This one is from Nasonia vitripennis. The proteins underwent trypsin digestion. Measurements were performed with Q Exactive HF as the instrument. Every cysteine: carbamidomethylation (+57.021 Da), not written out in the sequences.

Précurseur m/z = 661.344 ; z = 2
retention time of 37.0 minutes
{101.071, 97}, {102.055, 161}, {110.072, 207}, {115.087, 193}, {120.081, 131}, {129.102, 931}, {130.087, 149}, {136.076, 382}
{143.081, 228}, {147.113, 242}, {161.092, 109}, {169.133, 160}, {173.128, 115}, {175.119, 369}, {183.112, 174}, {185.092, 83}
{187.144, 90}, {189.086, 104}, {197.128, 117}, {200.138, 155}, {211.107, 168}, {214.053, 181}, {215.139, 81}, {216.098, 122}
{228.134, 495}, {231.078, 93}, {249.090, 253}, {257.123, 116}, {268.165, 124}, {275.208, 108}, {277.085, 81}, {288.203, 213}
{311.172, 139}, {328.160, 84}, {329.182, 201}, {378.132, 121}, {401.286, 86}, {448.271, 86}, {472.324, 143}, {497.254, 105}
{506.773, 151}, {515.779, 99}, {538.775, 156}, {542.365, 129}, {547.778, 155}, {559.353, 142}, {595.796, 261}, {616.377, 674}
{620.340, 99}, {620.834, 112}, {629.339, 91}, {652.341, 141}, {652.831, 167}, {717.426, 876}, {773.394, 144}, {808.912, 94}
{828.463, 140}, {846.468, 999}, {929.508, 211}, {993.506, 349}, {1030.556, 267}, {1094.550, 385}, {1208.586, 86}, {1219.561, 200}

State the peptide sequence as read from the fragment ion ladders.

The precursor, m/z 661.344 with charge state 2+, has neutral mass 1320.673 Da.

Reading from the C-terminal end, the y series starts at water plus a proton (19.018):
y1 175.119: +156.101 = R
y2 288.203: +113.084 = L/I
y3 401.286: +113.083 = L/I
y4 472.324: +71.038 = A
y5 559.353: +87.029 = S
y6 616.377: +57.024 = G
y7 717.426: +101.049 = T
y8 846.468: +129.042 = E
y9 993.506: +147.038 = M(+15.99)
y10 1094.550: +101.044 = T
y11 1208.586: +114.036 = N
End of the y ladder to MH+: 113.09 = L/I

From the N-terminus, the b series, with one proton (1.007) as its origin:
b2 228.134: +227.127 = possibly A + R, or L/I + N, or Q + V (order not shown)
b3 329.182: +101.048 = T

Match: INTM[+15.9949]ETGSAIIR, calculated mass 1320.671 Da. The steps do not tell L from I, so the letters chosen there are not shown by the ladders.

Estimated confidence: confident
Annotation: 102.055 (E immonium), 175.119 (y1), 200.138 (a2), 211.107 (b2-NH3), 216.098 (NT internal), 228.134 (b2), 231.078 (TM[+15.9949]-H2O internal), 249.090 (TM[+15.9949] internal), 277.085 (M[+15.9949]E internal), 288.203 (y2), 311.172 (b3-H2O), 329.182 (b3), 378.132 (TM[+15.9949]E internal), 401.286 (y3), 472.324 (y4), 497.254 (y9++), 515.779 (y10-CH4SO++), 538.775 (y10-H2O++), 547.778 (y10++), 559.353 (y5), 595.796 (y11-H2O++), 616.377 (y6), 629.339 (prec-CH4SO++), 652.341 (prec-H2O++), 652.831 (prec-NH3++), 717.426 (y7), 828.463 (y8-H2O), 846.468 (y8), 929.508 (y9-CH4SO), 993.506 (y9), 1030.556 (y10-CH4SO), 1094.550 (y10), 1208.586 (y11)